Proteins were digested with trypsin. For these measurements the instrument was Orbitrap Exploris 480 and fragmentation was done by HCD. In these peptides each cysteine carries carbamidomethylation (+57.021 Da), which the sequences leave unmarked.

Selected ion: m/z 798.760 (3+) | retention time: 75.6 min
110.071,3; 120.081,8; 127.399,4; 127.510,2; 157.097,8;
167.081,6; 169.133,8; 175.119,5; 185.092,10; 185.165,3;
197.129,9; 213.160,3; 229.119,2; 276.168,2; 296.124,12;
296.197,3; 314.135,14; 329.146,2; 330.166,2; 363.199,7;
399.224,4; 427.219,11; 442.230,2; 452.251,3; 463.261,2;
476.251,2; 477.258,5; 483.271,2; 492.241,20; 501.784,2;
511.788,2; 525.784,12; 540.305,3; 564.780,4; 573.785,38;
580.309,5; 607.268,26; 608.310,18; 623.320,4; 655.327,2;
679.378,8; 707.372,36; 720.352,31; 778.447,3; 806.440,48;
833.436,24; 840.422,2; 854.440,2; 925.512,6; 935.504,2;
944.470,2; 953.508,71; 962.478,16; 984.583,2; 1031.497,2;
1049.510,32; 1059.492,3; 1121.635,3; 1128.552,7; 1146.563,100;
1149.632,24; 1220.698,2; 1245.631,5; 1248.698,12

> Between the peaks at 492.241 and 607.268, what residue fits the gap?
Observed 115.027, residue mass 115.027, matched to aspartate (D).

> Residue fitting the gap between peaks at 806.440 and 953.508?
Measured gap 147.068 versus residue mass 147.068: a match to phenylalanine (F).

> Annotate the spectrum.
y1 = 175.119; y2 = 276.168; y3 = 363.199; y4 = 492.241; y5 = 607.268; y6 = 720.352; y7 = 833.436; y8 = 962.478; y9 = 1049.510; y10 = 1146.563; y10++ = 573.785; y11 = 1245.631; y11++ = 623.320; b2 = 229.119; b5 = 608.310; b6 = 707.372; b7 = 806.440; b8 = 953.508; b8++ = 477.258; b9++ = 525.784; b10 = 1149.632; b11 = 1248.698; y8-H2O = 944.470; y9-H2O = 1031.497; y10-H2O = 1128.552; y10-H2O++ = 564.780; b8-H2O = 935.504; a5 = 580.309; a6 = 679.378; a7 = 778.447; a8 = 925.512; a10 = 1121.635; a11 = 1220.698; PS-CO internal = 157.097; PS-H2O internal = 167.081; PV-CO internal = 169.133; PS internal = 185.092; PV internal = 197.129; PSE-H2O internal = 296.124; PVV internal = 296.197; PSE internal = 314.135; SEL internal = 330.166; PSEL internal = 427.219; HVVF internal = 483.271; PSELL internal = 540.305; PSELLD internal = 655.327; Imm-H = 110.071; Imm-F = 120.081

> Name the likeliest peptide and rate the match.
DLLEHVVFPVVPSELLDESTR
Confidence: 99%

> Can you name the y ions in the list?
y1, y2, y3, y4, y5, y6, y7, y8, y9, y10 and y11.

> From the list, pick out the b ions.
b2, b5, b6, b7, b8, b9, b10 and b11.

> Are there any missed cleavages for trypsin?
There are none.

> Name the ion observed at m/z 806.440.
At m/z 806.440: b7, corresponding to the first 7 residues (DLLEHVV), charge 1+.